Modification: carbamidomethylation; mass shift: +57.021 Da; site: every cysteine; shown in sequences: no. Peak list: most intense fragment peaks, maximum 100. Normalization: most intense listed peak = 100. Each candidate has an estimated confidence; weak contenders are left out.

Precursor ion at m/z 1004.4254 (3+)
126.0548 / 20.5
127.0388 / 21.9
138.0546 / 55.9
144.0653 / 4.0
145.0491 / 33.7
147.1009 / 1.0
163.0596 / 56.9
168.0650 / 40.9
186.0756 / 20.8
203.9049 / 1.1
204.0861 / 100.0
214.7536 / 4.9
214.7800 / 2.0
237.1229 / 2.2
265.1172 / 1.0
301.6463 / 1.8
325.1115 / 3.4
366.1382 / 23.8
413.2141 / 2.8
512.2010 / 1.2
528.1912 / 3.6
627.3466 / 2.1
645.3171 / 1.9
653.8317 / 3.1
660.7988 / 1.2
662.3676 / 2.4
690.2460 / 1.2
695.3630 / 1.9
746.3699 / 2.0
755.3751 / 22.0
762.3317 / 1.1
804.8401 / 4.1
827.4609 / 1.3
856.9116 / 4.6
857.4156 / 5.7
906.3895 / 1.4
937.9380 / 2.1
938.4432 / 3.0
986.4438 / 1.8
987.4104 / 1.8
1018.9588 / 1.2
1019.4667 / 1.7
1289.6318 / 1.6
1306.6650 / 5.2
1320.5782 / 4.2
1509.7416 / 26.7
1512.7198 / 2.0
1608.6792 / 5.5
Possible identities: {"TYNTSITIHEK with an N-glycan of about 1703 Da, composition not settled, taking the precursor as the M+2 isotope peak": "90%"}
Neutral mass: 3010.254 Da
Peaks accounted for:
138.05,oxonium HexNAc fragment
144.07,oxonium HexNAc fragment
168.07,oxonium HexNAc-2H2O
186.08,oxonium HexNAc-H2O
204.09,oxonium HexNAc
237.12,a2
265.12,b2
366.14,oxonium HexHexNAc
413.21,y3
528.19,oxonium Hex2HexNAc
627.35,y5
653.83,Y0^2+
755.38,Y1^2+
827.46,y7
856.91,Y2^2+
857.42,Y2^2+ isotope
937.94,Y3^2+
938.44,Y3^2+ isotope
1018.96,Y4^2+
1019.47,Y4^2+ isotope
1306.67,Y0
1509.74,Y1

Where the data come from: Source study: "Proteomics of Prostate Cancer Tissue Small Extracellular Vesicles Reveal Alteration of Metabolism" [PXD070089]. The origin of the sample is Mus musculus. Sample conditions: material: prostate tissue small extracellular vesicles; extract: ultracentrifugation with iodixanol density cushion. Proteins were digested with trypsin. Setup: Q Exactive HF, HCD.